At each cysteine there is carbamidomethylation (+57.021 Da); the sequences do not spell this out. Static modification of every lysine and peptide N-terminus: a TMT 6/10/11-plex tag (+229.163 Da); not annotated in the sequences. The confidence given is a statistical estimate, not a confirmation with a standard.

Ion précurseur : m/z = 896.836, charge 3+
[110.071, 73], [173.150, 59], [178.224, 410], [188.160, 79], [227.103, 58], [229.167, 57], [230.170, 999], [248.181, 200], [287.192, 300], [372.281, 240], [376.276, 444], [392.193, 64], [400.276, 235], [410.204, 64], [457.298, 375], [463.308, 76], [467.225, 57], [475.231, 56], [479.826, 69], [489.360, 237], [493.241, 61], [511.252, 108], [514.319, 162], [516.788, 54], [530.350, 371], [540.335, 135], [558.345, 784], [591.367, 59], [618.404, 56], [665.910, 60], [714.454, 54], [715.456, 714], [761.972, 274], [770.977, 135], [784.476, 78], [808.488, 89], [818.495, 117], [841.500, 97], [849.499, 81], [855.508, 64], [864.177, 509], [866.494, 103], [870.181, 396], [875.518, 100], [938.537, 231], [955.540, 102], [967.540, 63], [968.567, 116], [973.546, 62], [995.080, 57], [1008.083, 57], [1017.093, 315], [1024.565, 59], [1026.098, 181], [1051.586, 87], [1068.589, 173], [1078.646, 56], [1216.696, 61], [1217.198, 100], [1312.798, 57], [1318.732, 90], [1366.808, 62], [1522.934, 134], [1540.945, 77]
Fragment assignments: 376.28 = y1 +K | 489.36 = y2 +I | 618.40 = y3 +E | 715.46 = y4 +P | 287.19 = b1 +G | 400.28 = b2 +I | 457.30 = b3 +G | 558.35 = b4 +T | 866.49 = b7 +PPN | 967.54 = b8 +T | 1068.59 = b9 +T | 818.50 = b12++ +PIK | 875.52 = b13++ +N | 784.48 = y5-H3PO4 | 841.50 = y6-H3PO4 | 955.54 = y7-H3PO4 | 1312.80 = y8-H3PO4 | 1522.93 = y10-H3PO4 | 761.97 = y10-H3PO4++ | 968.57 = y14-H3PO4++ | 1017.09 = y15-H3PO4++ | 540.34 = b4-H2O | 938.54 = b15-H3PO4++ | 1051.59 = b17-H3PO4++ | 372.28 = a2 | 530.35 = a4 | 864.18 = p-H3PO4+++ | 227.10 = internal PE | 410.20 = internal TPPN | 511.25 = internal PPNTT | 230.17 = cleaved tag
Match: GIGTPPNTTPIKNGS(ph)PEIK
Probability correct: 99%
Theoretical neutral mass: 2687.4868 Da
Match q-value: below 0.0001
Protein: Histone-lysine N-methyltransferase NSD2 (Nsd2, Q8BVE8)
Location: 107-125
Organism: Mus musculus
Neutral mass: 2687.486 Da
Order not shown by the fragments: P5-N7, P10-K12, G14-S15

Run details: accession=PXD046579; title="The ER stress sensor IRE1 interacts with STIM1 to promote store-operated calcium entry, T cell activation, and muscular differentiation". Species: Mus musculus. The enzyme used for digestion was trypsin. Data were collected with HCD fragmentation on Orbitrap Fusion Lumos.